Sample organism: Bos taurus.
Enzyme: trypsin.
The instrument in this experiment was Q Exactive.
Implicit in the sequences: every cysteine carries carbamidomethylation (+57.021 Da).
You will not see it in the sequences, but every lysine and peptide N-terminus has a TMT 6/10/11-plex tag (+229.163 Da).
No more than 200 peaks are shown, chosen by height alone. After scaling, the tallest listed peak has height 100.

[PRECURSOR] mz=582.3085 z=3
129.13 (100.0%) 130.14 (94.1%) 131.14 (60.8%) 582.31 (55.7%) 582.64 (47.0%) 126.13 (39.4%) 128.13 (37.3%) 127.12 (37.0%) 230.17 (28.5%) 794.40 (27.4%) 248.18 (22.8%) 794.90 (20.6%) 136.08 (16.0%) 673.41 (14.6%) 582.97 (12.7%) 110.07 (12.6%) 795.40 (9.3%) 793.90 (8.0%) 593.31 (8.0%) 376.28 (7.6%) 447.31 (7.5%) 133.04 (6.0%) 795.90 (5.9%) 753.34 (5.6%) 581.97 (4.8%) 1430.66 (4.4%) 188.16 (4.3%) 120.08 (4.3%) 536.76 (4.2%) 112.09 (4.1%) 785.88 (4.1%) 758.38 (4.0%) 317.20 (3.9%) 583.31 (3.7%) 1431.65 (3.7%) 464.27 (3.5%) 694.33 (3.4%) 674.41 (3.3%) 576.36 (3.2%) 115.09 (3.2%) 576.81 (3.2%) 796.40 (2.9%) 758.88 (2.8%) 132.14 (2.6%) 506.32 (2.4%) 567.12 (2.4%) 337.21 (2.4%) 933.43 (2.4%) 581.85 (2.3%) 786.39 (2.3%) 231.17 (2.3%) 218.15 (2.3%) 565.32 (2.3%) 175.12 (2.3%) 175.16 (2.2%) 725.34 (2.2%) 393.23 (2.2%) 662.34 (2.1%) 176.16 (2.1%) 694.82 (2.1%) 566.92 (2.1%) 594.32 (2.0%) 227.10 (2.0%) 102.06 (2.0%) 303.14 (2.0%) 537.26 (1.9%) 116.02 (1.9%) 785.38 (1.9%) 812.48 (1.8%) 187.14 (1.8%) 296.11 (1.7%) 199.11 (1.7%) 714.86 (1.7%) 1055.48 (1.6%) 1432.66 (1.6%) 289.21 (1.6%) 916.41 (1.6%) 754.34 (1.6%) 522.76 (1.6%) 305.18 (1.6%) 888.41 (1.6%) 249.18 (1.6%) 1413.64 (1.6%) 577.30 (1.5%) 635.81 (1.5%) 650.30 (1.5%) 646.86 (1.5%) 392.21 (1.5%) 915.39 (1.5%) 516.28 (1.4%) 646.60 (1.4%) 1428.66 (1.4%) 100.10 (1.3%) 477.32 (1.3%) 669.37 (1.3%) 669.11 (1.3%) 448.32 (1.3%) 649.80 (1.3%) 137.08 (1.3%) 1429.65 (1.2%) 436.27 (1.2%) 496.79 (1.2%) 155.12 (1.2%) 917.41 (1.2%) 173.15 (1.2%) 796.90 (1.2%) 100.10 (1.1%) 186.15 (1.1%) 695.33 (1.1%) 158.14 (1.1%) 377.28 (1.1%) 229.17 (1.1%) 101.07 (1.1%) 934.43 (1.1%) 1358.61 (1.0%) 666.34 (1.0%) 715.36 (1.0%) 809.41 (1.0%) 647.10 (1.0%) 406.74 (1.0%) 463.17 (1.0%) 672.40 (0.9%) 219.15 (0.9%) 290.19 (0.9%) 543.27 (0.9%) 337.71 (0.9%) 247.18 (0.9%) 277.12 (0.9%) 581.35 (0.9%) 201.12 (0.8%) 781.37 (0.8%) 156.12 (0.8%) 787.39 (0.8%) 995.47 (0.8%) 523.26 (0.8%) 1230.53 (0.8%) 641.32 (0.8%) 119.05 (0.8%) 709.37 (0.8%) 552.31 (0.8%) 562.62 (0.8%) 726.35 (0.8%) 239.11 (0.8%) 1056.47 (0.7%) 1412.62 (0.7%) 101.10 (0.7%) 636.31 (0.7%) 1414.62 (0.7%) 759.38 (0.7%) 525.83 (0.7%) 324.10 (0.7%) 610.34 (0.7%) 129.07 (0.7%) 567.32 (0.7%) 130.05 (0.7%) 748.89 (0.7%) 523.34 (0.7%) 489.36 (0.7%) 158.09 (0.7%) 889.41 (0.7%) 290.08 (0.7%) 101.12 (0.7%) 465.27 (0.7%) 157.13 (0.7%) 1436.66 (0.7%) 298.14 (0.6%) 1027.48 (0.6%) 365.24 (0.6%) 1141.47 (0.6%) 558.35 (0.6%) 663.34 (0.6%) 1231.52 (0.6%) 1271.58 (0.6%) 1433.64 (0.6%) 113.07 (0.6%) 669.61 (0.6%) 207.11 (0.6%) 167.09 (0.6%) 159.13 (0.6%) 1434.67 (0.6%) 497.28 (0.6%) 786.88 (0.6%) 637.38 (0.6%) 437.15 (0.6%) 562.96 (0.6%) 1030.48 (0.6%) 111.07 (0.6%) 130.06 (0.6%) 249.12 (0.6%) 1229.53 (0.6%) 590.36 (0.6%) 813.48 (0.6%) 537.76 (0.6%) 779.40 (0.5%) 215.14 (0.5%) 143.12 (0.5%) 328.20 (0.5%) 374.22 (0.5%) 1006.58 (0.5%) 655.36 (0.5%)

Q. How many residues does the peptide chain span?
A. Number of residues: 10.

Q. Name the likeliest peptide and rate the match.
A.
1) SFECYRPEAK | 99%

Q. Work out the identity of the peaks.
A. [(102.06, "imm(E)"), (112.09, "imm(R-NH3)"), (120.08, "imm(F)"), (126.13, "tag reporter"), (127.12, "tag reporter"), (128.13, "tag reporter"), (129.13, "tag reporter"), (130.14, "tag reporter"), (131.14, "tag reporter"), (132.14, "tag reporter M+1"), (133.04, "imm(C(cam))"), (136.08, "imm(Y)"), (137.08, "imm(Y) M+1"), (230.17, "cleaved tag"), (231.17, "cleaved tag M+1"), (289.21, "a1"), (298.14, "int PEA"), (317.20, "b1"), (328.20, "y4-H2O++"), (337.21, "y4++"), (337.71, "y4++ M+1"), (376.28, "y1"), (377.28, "y1 M+1"), (406.74, "y5-NH3++"), (436.27, "a2"), (437.15, "int FEC"), (447.31, "y2"), (448.32, "y2 M+1"), (464.27, "b2"), (465.27, "b2 M+1"), (496.79, "y6++"), (536.76, "b6++"), (537.26, "b6++ M+1"), (537.76, "b6++ M+2"), (558.35, "y3-H2O"), (565.32, "a3"), (576.81, "y7++"), (582.31, "precursor+++"), (582.64, "precursor+++ M+1"), (582.97, "precursor+++ M+2"), (583.31, "precursor+++ M+3"), (593.31, "b3"), (594.32, "b3 M+1"), (641.32, "y8++"), (673.41, "y4"), (674.41, "y4 M+1"), (714.86, "y9++"), (715.36, "y9++ M+1"), (725.34, "a4"), (726.35, "a4 M+1"), (753.34, "b4"), (754.34, "b4 M+1"), (812.48, "y5-NH3"), (813.48, "y5-NH3 M+1"), (888.41, "a5"), (889.41, "a5 M+1"), (916.41, "b5"), (917.41, "b5 M+1"), (1055.48, "b6-NH3")]

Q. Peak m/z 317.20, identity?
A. That's b1 at m/z 317.20, in other words the first residue (S), charge 1+.

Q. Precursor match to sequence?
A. The m/z calculates to 582.3079, so the error is +1.0 ppm.